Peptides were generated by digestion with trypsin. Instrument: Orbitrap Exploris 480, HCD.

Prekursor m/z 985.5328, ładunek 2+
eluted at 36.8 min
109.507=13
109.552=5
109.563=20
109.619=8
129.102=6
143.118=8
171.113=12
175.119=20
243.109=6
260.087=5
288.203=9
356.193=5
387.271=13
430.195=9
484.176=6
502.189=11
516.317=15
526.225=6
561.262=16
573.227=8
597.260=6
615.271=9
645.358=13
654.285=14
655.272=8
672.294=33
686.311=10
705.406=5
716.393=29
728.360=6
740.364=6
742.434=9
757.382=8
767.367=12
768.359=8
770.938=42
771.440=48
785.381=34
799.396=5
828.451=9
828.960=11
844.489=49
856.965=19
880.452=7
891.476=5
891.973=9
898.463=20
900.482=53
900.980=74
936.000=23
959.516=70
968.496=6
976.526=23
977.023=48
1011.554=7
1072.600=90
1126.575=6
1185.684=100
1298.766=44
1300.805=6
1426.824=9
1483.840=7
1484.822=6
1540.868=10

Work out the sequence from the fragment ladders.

The neutral mass calculated from the precursor m/z 985.5328 and charge 2+ is 1969.051 Da.

y ions read from the C-terminal end; the starting point is water plus a proton (19.018):
y1 175.119: +156.101 = R
y2 288.203: +113.084 = L/I
y3 387.271: +99.068 = V
y4 516.317: +129.046 = E
y5 645.358: +129.041 = E
y6 716.393: +71.035 = A
y7 844.489: +128.096 = K
y8 959.516: +115.027 = D
y9 1072.600: +113.084 = L/I
y10 1185.684: +113.084 = L/I
y11 1298.766: +113.082 = L/I
y12 1426.824: +128.058 = Q
y13 1483.840: +57.016 = G
y14 1540.868: +57.028 = G
End of the y ladder to MH+: 429.19 = residues not identified by this step

b ions in order from the N-terminus, measured from a proton (1.007):
b2 171.113: +170.106 = a mass that would fit A + V, or G + L/I
b 430.195: +259.082 = a mass that would fit M + Q
b 672.294: +242.099 = a mass that would fit N + Q
b 785.381: +113.087 = L/I
b 898.463: +113.082 = L/I
b 1011.554: +113.091 = L/I
b 1126.575: +115.021 = D

Combined: [gap 170.106][gap 259.082]GGQLLLDKAEEVLR. These steps give only the mass of each gap. L = Leu or Ile.

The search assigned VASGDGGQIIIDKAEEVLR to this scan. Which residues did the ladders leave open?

170.106 Da is VA, whose residues add up to 170.106.
259.082 Da is SGD, whose residues add up to 259.080.
Calculated mass 1969.048 Da; observed 1969.051 Da.

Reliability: confident, 99%
Peak labels: 143.118: a2, 171.113: b2, 175.119: y1, 243.109: int(GGQ), 260.087: int(SGD), 288.203: y2, 356.193: int(GGQI), 387.271: y3, 430.195: b5, 516.317: y4, 526.225: b7-H2O, 645.358: y5, 654.285: b8-H2O, 655.272: b8-NH3, 672.294: b8, 705.406: y12-NH3++, 716.393: y6, 742.434: y13++, 757.382: a9, 767.367: b9-H2O, 768.359: b9-NH3, 770.938: y14++, 771.440: y14++ M+1, 785.381: b9, 828.451: y15++, 828.960: y15++ M+1, 844.489: y7, 856.965: y16++, 880.452: b10-H2O, 891.476: y17-H2O++, 891.973: y17-NH3++, 898.463: b10, 900.482: y17++, 900.980: y17++ M+1, 936.000: y18++, 959.516: y8, 976.526: prec-H2O++, 977.023: prec-NH3++, 1011.554: b11, 1072.600: y9, 1126.575: b12, 1185.684: y10, 1298.766: y11, 1426.824: y12, 1483.840: y13, 1540.868: y14